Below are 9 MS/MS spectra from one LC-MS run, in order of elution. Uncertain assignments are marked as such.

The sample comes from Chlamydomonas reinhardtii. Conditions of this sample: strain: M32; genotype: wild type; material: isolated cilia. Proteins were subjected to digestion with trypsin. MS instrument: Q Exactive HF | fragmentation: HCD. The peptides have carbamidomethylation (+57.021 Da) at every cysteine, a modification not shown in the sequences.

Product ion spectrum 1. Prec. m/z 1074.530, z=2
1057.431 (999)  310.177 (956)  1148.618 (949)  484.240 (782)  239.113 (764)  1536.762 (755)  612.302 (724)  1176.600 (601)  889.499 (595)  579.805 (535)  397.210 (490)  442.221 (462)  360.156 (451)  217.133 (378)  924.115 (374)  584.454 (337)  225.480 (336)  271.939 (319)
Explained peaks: 310.177: y2, 397.210: y3, 484.240: y4, 612.302: y6, 239.113: b2, 1176.600: b12, 579.805: b12-H2O 2+, 1148.618: a12, 360.156: int. PFD
Likeliest peptide: HTGRPTGPLSTAPFDGASSYK at M+1 (90%)
Modified residues: none
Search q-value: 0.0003
From protein: Uncharacterized protein (CHLRE_14g613550v5, A0A2K3CXE3)
Species: Chlamydomonas reinhardtii
Order not fixed by the main ion series: H1-T2, G3-A12, P13-D15, G16-A17, Y20-K21

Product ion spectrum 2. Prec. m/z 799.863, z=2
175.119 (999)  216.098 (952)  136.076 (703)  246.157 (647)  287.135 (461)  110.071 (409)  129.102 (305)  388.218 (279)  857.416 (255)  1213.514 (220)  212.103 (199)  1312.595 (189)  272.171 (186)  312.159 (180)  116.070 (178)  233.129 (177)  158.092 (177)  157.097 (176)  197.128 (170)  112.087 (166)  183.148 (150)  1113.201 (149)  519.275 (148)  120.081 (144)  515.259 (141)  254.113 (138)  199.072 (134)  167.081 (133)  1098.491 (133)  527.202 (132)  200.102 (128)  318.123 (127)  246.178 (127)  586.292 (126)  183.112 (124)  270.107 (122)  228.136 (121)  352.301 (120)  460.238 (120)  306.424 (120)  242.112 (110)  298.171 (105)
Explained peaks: 175.119: y1, 519.275: y4, 1098.491: y9, 1213.514: y10, 1312.595: y11, 216.098: b2, 287.135: b3, 158.092: y1-NH3, 318.123: y2-NH3, 199.072: b2-NH3, 270.107: b3-NH3, 200.102: int. QA, 112.087: imm. R-NH3, 136.076: imm. Y
Likeliest peptide: SQAVDASEYEALCR (90%)
Modified residues: only the fixed ones
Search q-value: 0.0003
Order not fixed by the main ion series: S1-Q2, A6-E10, A11-C13

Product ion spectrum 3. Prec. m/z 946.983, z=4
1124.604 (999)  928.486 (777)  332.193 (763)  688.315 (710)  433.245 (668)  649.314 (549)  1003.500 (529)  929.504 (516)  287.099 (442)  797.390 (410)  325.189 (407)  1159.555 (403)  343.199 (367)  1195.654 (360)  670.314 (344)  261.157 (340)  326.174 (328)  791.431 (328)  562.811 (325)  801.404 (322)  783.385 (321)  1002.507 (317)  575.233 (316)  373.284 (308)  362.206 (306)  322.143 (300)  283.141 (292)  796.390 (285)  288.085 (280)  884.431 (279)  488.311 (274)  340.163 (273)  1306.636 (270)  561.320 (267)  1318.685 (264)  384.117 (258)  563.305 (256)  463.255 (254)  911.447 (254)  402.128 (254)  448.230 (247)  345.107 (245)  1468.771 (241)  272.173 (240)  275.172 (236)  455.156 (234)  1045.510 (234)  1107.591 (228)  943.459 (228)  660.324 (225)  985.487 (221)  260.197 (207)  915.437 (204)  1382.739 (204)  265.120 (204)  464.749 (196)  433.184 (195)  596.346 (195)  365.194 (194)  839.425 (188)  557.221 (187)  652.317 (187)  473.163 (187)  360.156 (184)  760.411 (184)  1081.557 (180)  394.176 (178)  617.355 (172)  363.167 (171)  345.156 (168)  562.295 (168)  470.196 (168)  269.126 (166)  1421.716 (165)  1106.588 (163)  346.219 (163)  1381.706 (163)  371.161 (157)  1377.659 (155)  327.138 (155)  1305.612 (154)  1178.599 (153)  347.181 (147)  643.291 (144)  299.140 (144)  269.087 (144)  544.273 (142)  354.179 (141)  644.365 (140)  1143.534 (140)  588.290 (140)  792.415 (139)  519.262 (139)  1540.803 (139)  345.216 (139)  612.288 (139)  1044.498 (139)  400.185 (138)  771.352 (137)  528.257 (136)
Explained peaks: 261.157: y2, 362.206: y3, 463.255: y4, 791.431: y7, 928.486: y8, 464.749: y8 2+, 1124.604: y10, 562.811: y10 2+, 1195.654: y11, 1468.771: y13, 343.199: b3, 1106.588: y10-H2O, 1107.591: y10-NH3, 1081.557: y21-H2O 2+, 325.189: b3-H2O, 326.174: b3-NH3, 269.126: int. GPN, 283.141: int. PNA, 322.143: int. TYG, 340.163: int. GPNA, 345.156: int. ASW, 354.179: int. PNAA, 365.194: int. NIH, 448.230: int. PVHN, 528.257: int. NIHY, 561.320: int. PVHNL
Likeliest peptide: LQTYGLADNIHYTIGPNAATEASWAPVHNLTTTNK at M+2 (75%) or LQTYGLADN[Deamidated]IHYTIGPNAATEASWAPVHNLTTTNK at M+1 (5%) or LQTYGLADNIHYTIGPN[Deamidated]AATEASWAPVHNLTTTNK at M+1 (5%)
From protein: Uncharacterized protein (CHLRE_13g573500v5, A8HSW0)
Species: Chlamydomonas reinhardtii

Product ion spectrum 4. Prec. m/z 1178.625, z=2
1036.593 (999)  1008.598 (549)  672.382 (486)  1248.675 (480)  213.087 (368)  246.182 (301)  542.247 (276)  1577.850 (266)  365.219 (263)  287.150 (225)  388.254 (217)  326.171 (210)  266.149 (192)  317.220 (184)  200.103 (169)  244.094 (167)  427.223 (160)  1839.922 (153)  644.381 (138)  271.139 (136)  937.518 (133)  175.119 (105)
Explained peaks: 246.182: y2, 317.220: y3, 388.254: y4, 672.382: b6, 937.518: b9, 1036.593: b10, 1248.675: b12, 1577.850: b15, 1839.922: b17, 287.150: b2-NH3, 1008.598: a10, 200.103: int. GAA, 213.087: int. PD, 244.094: int. DGA, 266.149: int. APP, 271.139: int. GAAA, 326.171: int. PDL, 365.219: int. PPAV, 542.247: int. PDLTD
Likeliest peptide: FRPVTAPPAVPDLTDFDGAAAVK at M+1 (90%)
Modified residues: none
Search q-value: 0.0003
From protein: Uncharacterized protein (CHLRE_09g415650v5, A0A2K3DFZ1)
Species: Chlamydomonas reinhardtii
Order not fixed by the main ion series: F1-A6, P7-A9, P11-D12, L13-D15, F16-D17, G18-A19, V22-K23

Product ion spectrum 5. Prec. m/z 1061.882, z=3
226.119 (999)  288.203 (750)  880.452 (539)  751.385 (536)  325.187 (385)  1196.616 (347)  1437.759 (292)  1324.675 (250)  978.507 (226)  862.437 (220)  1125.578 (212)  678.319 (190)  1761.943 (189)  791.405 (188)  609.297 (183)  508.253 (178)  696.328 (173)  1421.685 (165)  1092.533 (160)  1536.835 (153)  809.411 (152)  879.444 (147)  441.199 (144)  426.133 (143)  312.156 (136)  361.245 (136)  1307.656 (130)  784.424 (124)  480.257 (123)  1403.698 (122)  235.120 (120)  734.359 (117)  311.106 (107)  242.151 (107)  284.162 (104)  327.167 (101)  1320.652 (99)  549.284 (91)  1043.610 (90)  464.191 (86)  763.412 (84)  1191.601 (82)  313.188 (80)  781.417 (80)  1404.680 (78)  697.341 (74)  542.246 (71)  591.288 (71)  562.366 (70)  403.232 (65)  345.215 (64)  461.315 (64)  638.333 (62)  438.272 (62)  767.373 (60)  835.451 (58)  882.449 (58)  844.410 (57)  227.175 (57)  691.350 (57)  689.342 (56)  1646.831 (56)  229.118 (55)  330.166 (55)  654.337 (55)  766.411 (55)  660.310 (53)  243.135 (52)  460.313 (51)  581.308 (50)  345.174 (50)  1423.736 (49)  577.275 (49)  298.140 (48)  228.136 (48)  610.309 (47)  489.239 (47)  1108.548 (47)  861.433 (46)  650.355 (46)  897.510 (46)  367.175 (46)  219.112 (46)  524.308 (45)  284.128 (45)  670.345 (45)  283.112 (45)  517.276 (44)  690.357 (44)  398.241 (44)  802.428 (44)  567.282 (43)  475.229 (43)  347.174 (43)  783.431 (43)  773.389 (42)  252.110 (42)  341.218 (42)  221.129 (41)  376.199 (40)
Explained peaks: 288.203: y2, 403.232: y3, 517.276: y4, 654.337: y5, 751.385: y6, 376.199: y6 2+, 879.444: y7, 978.507: y8, 1125.578: y9, 1196.616: y10, 1324.675: y11, 1437.759: y12, 1536.835: y13, 1761.943: y15, 243.135: b2, 508.253: b5, 609.297: b6, 696.328: b7, 809.411: b8, 880.452: b9, 1092.533: b11, 1191.601: b12, 1320.652: b13, 1421.685: b14, 734.359: y6-NH3, 861.433: y7-H2O, 1108.548: y9-NH3, 1307.656: y11-NH3, 591.288: b6-H2O, 678.319: b7-H2O, 791.405: b8-H2O, 862.437: b9-H2O, 480.257: b10-H2O 2+, 1403.698: b14-H2O, 581.308: a6, 781.417: a8, 219.112: int. AF, 226.119: int. PQ, 228.136: int. QV, 229.118: int. VE, 235.120: int. PH, 242.151: int. LQ, 252.110: int. HN, 312.156: int. PDV, 313.188: int. LQA, 325.187: int. PQV, 327.167: int. TPQ, 330.166: int. VET, 341.218: int. QVL, 347.174: int. QAF, 367.175: int. AGHT, 438.272: int. PQVL, 441.199: int. PDVE, 464.191: int. PHND, 542.246: int. PDVET, 577.275: int. PHNDL
Likeliest peptide: IEAGHTSIAPDVETPQVLQAFVQPHNDLR at M+1 (99%)
Modified residues: none
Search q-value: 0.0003
From protein: Uncharacterized protein (CHLRE_02g091900v5, A0A2K3E1D8)
Species: Chlamydomonas reinhardtii
Order not fixed by the main ion series: I1-E2, A3-H5, P10-D11, P15-Q16, L28-R29

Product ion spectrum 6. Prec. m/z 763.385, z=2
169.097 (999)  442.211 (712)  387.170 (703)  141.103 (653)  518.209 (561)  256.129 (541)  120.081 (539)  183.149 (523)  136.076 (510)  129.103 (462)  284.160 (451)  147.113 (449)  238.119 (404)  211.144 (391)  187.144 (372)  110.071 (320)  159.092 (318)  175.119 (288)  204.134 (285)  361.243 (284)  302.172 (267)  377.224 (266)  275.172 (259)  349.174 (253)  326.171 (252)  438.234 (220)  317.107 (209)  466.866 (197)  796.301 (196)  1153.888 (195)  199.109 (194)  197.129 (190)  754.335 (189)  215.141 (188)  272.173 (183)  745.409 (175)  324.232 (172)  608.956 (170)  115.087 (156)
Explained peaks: 147.113: y1, 204.134: y2, 275.172: y3, 438.234: y4, 754.335: y7, 169.097: b2, 129.103: y1-H2O, 141.103: a2, 284.160: int. TLS-H2O, 302.172: int. TLS, 317.107: int. SND, 120.081: imm. F, 136.076: imm. Y
Likeliest peptide: APLFETLSNDYAGK (90%)
Modified residues: none
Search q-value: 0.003
From protein: Thioredoxin H-type (TRXH, P80028)
Species: Chlamydomonas reinhardtii
Order not fixed by the main ion series: A1-P2, L3-L7, S8-D10

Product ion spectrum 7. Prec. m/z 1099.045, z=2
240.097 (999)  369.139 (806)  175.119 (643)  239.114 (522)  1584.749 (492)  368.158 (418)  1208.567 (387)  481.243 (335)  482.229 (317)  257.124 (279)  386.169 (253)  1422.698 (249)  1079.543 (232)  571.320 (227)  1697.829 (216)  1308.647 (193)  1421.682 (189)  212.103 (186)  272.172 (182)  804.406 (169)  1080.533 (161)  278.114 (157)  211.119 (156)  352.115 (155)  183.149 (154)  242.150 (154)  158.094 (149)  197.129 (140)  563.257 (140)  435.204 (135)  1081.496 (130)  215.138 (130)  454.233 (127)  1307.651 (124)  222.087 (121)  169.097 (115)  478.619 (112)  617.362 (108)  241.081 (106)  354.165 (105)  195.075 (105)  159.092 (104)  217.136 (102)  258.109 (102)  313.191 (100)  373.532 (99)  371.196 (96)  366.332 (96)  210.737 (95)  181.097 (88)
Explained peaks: 175.119: y1, 435.204: y3, 563.257: y4, 804.406: y6, 1079.543: y8, 1208.567: y9, 1307.651: y10, 1421.682: y11, 1584.749: y12, 1697.829: y13, 257.124: b2, 386.169: b3, 158.094: y1-NH3, 239.114: b2-H2O, 240.097: b2-NH3, 368.158: b3-H2O, 369.139: b3-NH3, 481.243: b4-H2O, 482.229: b4-NH3, 242.150: int. QL, 258.109: int. QE, 278.114: int. YN, 1308.647: y10 isotope
Likeliest peptide: QQELLYNVEFQLQQMER at M+1 (99%)
Modified residues: none
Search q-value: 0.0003
From protein: Flagellar-associated protein 59 (FAP59, A0A0A1H1F6)
Species: Chlamydomonas reinhardtii
Order not fixed by the main ion series: F10-Q11, L12-Q13, M15-E16

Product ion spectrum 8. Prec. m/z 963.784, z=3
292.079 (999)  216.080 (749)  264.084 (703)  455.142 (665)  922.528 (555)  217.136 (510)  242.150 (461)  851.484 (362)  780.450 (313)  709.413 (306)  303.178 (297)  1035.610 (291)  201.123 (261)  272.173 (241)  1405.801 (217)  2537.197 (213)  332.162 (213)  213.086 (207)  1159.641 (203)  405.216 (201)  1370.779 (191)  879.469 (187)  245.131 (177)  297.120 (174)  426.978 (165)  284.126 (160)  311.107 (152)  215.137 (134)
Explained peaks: 303.178: y2, 709.413: y6, 780.450: y7, 851.484: y8, 922.528: y9, 1035.610: y10, 292.079: b2, 455.142: b3, 264.084: a2, 242.150: int. IQ, 405.216: int. YIQ
Likeliest peptide: CMYIQSGDTSDFDGYLIAAAGHVIQR at M+1 (75%) or CMYIQ[Deamidated]SGDTSDFDGYLIAAAGHVIQR (15%)
From protein: Nuclear gene (Q39605)
Species: Chlamydomonas reinhardtii

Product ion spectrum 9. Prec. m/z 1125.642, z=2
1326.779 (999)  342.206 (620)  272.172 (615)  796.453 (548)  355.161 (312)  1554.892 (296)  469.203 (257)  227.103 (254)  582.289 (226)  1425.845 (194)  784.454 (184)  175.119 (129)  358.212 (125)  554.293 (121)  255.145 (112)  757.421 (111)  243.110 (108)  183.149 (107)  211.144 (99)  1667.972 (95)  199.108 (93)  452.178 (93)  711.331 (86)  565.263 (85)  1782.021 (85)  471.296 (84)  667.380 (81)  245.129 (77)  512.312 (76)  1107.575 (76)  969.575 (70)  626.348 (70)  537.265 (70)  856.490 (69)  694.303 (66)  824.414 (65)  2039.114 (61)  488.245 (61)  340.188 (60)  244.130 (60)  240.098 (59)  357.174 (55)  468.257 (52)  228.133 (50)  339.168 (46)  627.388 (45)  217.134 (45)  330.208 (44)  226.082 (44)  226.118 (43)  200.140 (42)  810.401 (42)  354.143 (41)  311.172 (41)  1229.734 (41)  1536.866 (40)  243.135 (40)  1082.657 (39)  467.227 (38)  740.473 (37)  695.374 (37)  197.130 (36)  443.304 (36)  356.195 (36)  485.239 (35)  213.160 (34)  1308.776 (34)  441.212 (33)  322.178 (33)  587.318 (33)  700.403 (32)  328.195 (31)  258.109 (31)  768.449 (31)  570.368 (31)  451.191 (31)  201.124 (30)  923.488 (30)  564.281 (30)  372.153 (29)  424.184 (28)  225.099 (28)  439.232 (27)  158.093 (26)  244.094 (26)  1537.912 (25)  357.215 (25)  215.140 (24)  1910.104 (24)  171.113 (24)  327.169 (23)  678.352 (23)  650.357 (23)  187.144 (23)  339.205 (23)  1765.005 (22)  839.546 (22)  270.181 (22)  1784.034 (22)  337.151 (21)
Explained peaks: 175.119: y1, 272.172: y2, 488.245: y4, 587.318: y5, 700.403: y6, 757.421: y7, 856.490: y8, 969.575: y9, 1082.657: y10, 1229.734: y11, 1326.779: y12, 1425.845: y13, 1554.892: y14, 1667.972: y15, 1782.021: y16, 2039.114: y18, 211.144: b2, 340.188: b3, 582.289: b5, 695.374: b6, 824.414: b7, 923.488: b8, 158.093: y1-NH3, 255.145: y2-NH3, 1308.776: y12-H2O, 1536.866: y14-H2O, 1765.005: y16-NH3, 322.178: b3-H2O, 564.281: b5-H2O, 565.263: b5-NH3, 678.352: b6-NH3, 183.149: a2, 554.293: a5, 667.380: a6, 171.113: int. GL, 197.130: int. VP, 199.108: int. PE-CO, 200.140: int. NI-CO, 213.160: int. LV, 215.140: int. IE-CO, 217.134: int. PF-CO, 227.103: int. PE, 228.133: int. NI, 240.098: int. EQ-H2O, 243.110: int. QN, 243.135: int. IE, 245.129: int. PF, 258.109: int. EQ, 270.181: int. LVG, 337.151: int. PEQ-H2O, 339.168: int. NIE-H2O, 354.143: int. EQN-H2O, 355.161: int. PEQ, 356.195: int. QNI, 357.174: int. NIE, 357.215: int. GLVS, 358.212: int. PFL, 372.153: int. EQN, 469.203: int. PEQN, 471.296: int. PFLL, 485.239: int. EQNI, 570.368: int. PFLLV, 627.388: int. PFLLVG, 711.331: int. PEQNIE
Likeliest peptide: IPEQNIEVPFLLVGLVSEPR at M+1 (99%)
Modified residues: none
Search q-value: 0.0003
From protein: Uncharacterized protein (CHLRE_01g025400v5, A0A2K3E6E5)
Species: Chlamydomonas reinhardtii
Order not fixed by the main ion series: I1-P2, S17-E18